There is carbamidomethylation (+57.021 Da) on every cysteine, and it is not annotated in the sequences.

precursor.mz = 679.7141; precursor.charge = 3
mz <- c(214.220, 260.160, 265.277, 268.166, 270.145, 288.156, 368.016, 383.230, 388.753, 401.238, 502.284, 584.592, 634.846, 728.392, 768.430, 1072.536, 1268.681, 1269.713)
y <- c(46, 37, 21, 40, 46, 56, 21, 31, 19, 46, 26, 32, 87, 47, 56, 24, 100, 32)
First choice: K(lac)SLTPAVPVESKPDKPSGK (confidence 40%) or another sequence or form (confidence 60%)
Labelled peaks:
728.392: y7
1268.681: y12
634.846: y12^2
768.430: y15^2 +PAV
288.156: b2 +K(lac)S
401.238: b3 +L
502.284: b4 +T
270.145: b2-18
383.230: b3-18
260.160: a2
268.166: internal-PAV

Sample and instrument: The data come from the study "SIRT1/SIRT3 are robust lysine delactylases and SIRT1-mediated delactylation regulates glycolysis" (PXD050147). This sample is of Homo sapiens origin. Protease used: trypsin. The spectra come from Q Exactive HF, and fragmentation was by HCD.